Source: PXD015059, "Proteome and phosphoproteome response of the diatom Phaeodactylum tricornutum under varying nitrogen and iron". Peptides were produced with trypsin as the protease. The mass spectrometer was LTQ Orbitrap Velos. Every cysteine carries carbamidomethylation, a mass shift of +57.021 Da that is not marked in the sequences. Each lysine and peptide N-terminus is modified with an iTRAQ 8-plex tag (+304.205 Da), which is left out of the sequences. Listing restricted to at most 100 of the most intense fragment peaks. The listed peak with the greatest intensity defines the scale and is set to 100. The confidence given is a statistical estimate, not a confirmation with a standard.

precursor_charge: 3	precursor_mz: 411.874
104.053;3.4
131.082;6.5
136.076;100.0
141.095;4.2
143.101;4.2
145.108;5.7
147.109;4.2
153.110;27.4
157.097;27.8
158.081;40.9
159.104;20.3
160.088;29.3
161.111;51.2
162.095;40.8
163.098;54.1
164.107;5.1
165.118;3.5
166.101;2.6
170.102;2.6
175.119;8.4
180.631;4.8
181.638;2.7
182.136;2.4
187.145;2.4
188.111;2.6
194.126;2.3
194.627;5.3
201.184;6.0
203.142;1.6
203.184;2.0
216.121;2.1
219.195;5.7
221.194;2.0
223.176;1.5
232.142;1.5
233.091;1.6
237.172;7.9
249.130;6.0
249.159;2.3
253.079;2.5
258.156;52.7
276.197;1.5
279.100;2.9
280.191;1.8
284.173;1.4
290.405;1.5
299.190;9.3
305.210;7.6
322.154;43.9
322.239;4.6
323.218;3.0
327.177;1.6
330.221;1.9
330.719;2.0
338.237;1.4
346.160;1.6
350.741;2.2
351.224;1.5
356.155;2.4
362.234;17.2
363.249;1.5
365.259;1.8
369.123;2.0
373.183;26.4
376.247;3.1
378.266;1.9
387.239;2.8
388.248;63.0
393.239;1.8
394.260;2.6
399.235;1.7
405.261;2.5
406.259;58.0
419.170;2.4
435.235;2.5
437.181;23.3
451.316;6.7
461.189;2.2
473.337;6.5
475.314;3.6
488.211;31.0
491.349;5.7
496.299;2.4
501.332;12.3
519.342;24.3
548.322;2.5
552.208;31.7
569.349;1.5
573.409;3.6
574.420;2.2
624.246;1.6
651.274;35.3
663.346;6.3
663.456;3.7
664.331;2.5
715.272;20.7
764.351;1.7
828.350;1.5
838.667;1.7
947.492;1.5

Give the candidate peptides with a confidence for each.
TIYDN(+0.98)M(+15.99)R
Estimated confidence: 99%

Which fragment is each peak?
175.119 y1 +R, 322.154 y2 +M(+15.99), 437.181 y3 +N(+0.98), 552.208 y4 +D, 715.272 y5 +Y, 828.350 y6 +I, 406.259 b1 +T, 519.342 b2 +I, 258.156 y2-64, 373.183 y3-64, 419.170 y3-18, 488.211 y4-64, 651.274 y5-64, 501.332 b2-18, 378.266 a1, 491.349 a2, 104.053 Imm-M, 136.076 Imm-Y, 305.210 intact tag

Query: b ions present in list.
b1 and b2.

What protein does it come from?
Iron starvation induced protein (ISIP2A, B7FYL2), residues 429 to 435.

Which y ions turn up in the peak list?
y1, y2, y3, y4, y5 and y6.